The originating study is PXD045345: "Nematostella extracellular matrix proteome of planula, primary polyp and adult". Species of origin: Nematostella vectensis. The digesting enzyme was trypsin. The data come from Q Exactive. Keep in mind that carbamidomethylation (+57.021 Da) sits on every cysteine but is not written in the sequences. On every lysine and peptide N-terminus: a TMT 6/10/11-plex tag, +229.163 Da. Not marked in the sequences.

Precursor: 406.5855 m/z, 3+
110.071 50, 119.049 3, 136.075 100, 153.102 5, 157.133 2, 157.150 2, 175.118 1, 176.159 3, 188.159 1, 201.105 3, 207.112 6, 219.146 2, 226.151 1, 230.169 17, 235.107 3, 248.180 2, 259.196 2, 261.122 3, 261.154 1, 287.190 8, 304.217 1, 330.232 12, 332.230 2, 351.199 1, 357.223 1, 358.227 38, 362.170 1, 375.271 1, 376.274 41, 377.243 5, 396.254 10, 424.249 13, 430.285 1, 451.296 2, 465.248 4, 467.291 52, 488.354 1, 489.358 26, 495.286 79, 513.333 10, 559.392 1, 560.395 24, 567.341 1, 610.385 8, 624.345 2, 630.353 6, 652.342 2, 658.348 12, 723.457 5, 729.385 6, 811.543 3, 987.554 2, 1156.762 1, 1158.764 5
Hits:
1. GAHYAIK (near certain)
Precursor error: +1.1 ppm | Precursor neutral mass: 1216.735 Da
Ion assignments:
immonium H	110.071
immonium Y	136.075
int. YA-CO	207.112
tag ion	230.169
int. YA	235.107
a1+	259.196
b1+	287.190
a2+	330.232
b2+	358.227
y1+	376.274
a3+	467.291
y2+	489.358
b3+	495.286
y3+	560.395
a4+	630.353
b4+	658.348
y4+	723.457
b5+	729.385